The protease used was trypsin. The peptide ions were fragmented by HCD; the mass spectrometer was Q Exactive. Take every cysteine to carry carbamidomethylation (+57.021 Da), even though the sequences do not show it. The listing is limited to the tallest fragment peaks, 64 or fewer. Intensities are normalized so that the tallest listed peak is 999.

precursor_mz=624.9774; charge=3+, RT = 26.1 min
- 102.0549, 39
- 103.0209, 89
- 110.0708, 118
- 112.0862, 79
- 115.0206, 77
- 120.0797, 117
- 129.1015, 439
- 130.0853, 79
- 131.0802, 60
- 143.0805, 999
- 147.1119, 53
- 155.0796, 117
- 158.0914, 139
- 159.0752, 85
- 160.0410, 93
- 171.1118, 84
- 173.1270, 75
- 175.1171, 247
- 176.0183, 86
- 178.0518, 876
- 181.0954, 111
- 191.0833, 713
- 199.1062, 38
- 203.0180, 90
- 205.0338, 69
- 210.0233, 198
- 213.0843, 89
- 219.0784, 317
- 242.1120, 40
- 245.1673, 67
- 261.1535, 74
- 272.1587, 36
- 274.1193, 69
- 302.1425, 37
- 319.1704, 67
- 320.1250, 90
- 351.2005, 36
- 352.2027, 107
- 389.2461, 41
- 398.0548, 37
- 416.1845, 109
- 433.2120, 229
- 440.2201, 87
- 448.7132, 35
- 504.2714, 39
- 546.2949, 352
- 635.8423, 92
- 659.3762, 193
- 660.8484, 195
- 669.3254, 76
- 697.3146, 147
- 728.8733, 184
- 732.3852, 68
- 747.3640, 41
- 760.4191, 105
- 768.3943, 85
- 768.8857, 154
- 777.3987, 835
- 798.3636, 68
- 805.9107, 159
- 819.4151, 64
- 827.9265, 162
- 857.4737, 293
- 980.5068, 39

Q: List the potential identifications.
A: SMTPGERQEPTIINGSR (99%)

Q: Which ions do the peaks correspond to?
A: 102.0549 (Imm-E); 112.0862 (Imm-R-NH3); 155.0796 (internal PG); 158.0914 (y(1)-NH3); 171.1118 (internal TP-CO); 175.1171 (y(1)); 181.0954 (internal TP-H2O); 191.0833 (a(2)); 199.1062 (internal TP); 219.0784 (b(2)); 302.1425 (y(3)-NH3); 319.1704 (y(3)); 320.1250 (b(3)); 416.1845 (y(4)-NH3); 433.2120 (y(4)); 440.2201 (internal PGER); 546.2949 (y(5)); 635.8423 (y(11)^2); 659.3762 (y(6)); 728.8733 (y(13)^2); 760.4191 (y(7)); 768.3943 (y(14)-H2O^2); 777.3987 (y(14)^2); 819.4151 (y(15)-NH3^2); 827.9265 (y(15)^2); 857.4737 (y(8))

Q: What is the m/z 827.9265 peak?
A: The peak at m/z 827.9265 is the ion y(15)^2, which here means the last 15 residues (TPGERQEPTIINGSR), charge 2+.

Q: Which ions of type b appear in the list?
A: b2 and b3.